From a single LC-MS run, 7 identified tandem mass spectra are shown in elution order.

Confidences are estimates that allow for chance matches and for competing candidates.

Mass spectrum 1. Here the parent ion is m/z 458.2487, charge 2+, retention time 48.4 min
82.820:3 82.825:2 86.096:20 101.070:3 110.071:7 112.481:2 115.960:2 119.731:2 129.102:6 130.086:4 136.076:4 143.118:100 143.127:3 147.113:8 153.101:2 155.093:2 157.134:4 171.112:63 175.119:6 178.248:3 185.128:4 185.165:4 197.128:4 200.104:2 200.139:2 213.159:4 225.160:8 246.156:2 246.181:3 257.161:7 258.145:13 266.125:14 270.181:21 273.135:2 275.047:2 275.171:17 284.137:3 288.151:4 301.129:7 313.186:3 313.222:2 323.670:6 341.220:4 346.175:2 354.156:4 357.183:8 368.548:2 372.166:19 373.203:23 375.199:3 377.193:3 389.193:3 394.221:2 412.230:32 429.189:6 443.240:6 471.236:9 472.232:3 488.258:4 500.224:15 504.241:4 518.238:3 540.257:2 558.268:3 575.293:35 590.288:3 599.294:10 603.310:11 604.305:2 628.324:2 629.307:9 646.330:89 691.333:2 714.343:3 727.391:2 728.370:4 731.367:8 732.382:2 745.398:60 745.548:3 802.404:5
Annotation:
- y1 +R, 175.119
- y2 +A, 246.156
- y3 +E, 375.199
- y4 +E, 504.241
- y5 +V, 603.310
- y6 +Q, 731.367
- y7 +A, 802.404
- b2 +LA, 185.128
- b3 +Q, 313.186
- y6-NH3, 714.343
- a2, 157.134
- imm(L/I), 86.096
- imm(Q), 101.070
Candidates, best first: {"LAQVEEAR": "good"}
PTMs: none
Chemical formula: C38H66N12O14
Theoretical neutral mass: 914.4821 Da
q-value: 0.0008
Probably mixed in: GLVAYHQK (2+, m/z 458.26): y1 147.113, b2 171.112, b3 270.181, y2 275.171, b4 341.220, y3 412.230, y4 575.293, y5 646.330, y6 745.398

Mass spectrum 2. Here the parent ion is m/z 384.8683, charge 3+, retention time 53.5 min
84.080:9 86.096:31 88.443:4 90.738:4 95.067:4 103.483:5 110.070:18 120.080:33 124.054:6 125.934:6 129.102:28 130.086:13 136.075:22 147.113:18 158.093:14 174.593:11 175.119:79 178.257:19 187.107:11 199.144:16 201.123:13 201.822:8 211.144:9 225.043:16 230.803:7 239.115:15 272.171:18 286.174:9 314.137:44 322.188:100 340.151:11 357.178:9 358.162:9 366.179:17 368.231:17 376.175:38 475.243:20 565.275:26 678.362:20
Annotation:
- y1 +R, 175.119
- y2 +F, 322.188
- y4 +QD, 565.275
- y5 +I, 678.362
- b2 +HT, 239.115
- b3 +H, 376.175
- b4 +V, 475.243
- y1-NH3, 158.093
- b3-H2O, 358.162
- int IQD, 357.178
- imm(L/I), 86.096
- imm(H), 110.070
- imm(F), 120.080
Candidates, best first: {"HTHVIQDFR": "firm"}
PTMs: none
Chemical formula: C51H77N17O14
Theoretical neutral mass: 1151.5836 Da
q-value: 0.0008

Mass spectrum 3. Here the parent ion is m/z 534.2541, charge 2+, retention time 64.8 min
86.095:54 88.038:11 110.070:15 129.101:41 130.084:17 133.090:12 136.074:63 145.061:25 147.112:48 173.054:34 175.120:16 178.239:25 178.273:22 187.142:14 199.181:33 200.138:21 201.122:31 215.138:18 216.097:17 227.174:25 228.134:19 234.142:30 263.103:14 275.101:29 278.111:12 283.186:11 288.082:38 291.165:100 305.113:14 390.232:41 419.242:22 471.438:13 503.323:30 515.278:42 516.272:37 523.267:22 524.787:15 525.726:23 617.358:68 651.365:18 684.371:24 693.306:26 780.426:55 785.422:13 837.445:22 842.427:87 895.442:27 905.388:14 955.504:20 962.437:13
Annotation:
- y1 +K, 147.112
- y2 +S, 234.142
- y3 +G, 291.165
- y4 +V, 390.232
- y5 +L, 503.323
- y6 +N, 617.358
- y7 +Y, 780.426
- y8 +D, 895.442
- b2 +DG, 173.054
- b3 +D, 288.082
- y1-H2O, 129.101
- y1-NH3, 130.084
- a1, 88.038
- a2, 145.061
- int NL-CO, 200.138
- int NL, 228.134
- int YN, 278.111
- imm(L/I), 86.095
- imm(Y), 136.074
Candidates, best first: {"DGDYNLVGSK": "firm"}
PTMs: none
Chemical formula: C45H70N12O18
Theoretical neutral mass: 1066.4931 Da
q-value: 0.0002

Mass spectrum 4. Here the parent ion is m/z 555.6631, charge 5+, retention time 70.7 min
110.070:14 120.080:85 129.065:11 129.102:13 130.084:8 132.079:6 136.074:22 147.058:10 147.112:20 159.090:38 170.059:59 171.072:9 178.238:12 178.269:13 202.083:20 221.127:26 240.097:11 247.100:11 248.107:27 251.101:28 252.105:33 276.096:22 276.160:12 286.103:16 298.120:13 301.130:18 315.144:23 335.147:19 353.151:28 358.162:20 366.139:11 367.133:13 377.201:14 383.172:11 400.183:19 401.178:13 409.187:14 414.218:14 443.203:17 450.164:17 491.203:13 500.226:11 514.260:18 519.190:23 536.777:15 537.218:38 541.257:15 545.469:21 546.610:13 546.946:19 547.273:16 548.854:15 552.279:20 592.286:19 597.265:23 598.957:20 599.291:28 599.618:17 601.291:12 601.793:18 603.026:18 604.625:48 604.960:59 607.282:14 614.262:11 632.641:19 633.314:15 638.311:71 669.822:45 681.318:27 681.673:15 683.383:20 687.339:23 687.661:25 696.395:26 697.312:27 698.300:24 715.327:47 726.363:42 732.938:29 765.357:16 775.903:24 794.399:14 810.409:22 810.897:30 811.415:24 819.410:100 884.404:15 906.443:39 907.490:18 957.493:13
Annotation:
- y1 +K, 147.112
- y2 +E, 276.160
- y3 +T, 377.201
- y4 +H, 514.260
- y6 +NH, 765.357
- y9++ +GLH, 536.777
- y10++ +E, 601.291
- y11++ +H, 669.822
- y12++ +L, 726.363
- y13++ +V, 775.903
- y14++ +S, 819.410
- y14+++, 546.610
- y15++ +C[+71.0371], 906.443
- y15+++, 604.625
- y16+++ +T, 638.311
- y17+++ +F, 687.339
- b2 +WQ, 315.144
- b3 +Q, 443.203
- b4 +G, 500.226
- b5 +N, 614.262
- b6 +T, 715.327
- y1-H2O, 129.102
- y1-NH3, 130.084
- y5-H2O, 633.314
- y7-H2O, 884.404
- y10-H2O++, 592.286
- y14-H2O++, 810.409
- y14-NH3++, 810.897
- b2-NH3, 298.120
- b6-H2O, 697.312
- b6-NH3, 698.300
- int QGNT, 401.178
- imm(H), 110.070
- imm(F), 120.080
- imm(W), 159.090
- y14+++ iso1, 546.946
- y10++ iso1, 601.793
- y15+++ iso1, 604.960
Candidates, best first: {"WQQGNTFTC[+71.0371]SVLHEGLHNHHTEK": "good"}

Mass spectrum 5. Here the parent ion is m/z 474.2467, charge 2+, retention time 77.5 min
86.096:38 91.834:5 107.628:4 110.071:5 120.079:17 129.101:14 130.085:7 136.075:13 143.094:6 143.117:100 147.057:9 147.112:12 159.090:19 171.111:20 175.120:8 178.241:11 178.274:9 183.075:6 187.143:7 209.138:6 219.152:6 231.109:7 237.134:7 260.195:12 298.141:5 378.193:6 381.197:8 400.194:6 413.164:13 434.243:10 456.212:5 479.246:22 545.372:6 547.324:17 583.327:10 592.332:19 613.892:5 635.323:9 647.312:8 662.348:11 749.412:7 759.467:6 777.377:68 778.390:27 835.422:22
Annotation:
- y1 +K, 147.112
- y2 +L, 260.195
- y3 +C[+71.0371], 434.243
- y4 +L, 547.324
- y5 +D, 662.348
- y6 +D, 777.377
- b2 +GI, 171.111
- y1-H2O, 129.101
- y1-NH3, 130.085
- a2, 143.117
- imm(L/I), 86.096
Candidates, best first: {"GIDDLC[+71.0371]LK": "good"}

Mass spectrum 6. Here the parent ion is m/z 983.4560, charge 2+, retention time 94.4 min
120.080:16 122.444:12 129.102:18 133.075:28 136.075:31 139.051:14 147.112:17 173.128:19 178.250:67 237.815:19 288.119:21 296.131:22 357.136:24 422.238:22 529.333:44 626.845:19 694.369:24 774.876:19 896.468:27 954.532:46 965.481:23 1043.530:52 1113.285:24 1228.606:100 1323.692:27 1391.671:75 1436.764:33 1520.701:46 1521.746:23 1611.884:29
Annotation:
- y5, 694.369
- y7 +TT, 896.468
- y8 +F, 1043.530
- y10 +GQ, 1228.606
- y11 +Y, 1391.671
- y12 +E, 1520.701
- b3 +TDA, 288.119
- b4-H2O, 357.136
- imm(F), 120.080
- imm(Y), 136.075
Candidates, best first: {"TDASAEYGQFTTC[+71.0371]FVVR": "good"}

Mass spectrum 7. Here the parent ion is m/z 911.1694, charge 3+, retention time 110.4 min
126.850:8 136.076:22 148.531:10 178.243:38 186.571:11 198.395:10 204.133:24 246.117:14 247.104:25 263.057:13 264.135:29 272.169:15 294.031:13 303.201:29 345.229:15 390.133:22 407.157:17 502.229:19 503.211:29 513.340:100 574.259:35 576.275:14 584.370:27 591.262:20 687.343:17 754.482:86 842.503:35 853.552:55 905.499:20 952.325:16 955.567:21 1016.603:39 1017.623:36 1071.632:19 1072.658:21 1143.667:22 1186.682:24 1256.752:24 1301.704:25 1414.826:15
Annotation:
- y2 +GK, 204.133
- y3 +V, 303.201
- y5 +PL, 513.340
- y6 +A, 584.370
- y8 +GI, 754.482
- y9 +V, 853.552
- y10 +Y, 1016.603
- y14, 1414.826
- b3 +QYD, 407.157
- b3-NH3, 390.133
- b4-H2O, 502.229
- b4-NH3, 503.211
- b5-NH3, 574.259
- b6-NH3, 687.343
- a2, 264.135
- precursor-NH3+++, 905.499
- imm(Y), 136.076
Candidates, best first: {"QYDLAIELENKLDGIYVGIAPLVGK": "good"}
PTMs: none
Chemical formula: C126H203N29O38
Theoretical neutral mass: 2730.4844 Da
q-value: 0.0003

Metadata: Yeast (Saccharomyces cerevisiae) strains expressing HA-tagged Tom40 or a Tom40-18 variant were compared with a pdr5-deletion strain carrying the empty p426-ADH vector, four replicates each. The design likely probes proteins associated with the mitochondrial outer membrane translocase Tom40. Sample details: organism: Saccharomyces cerevisiae. The proteins were cleaved with trypsin. Fragmentation = HCD.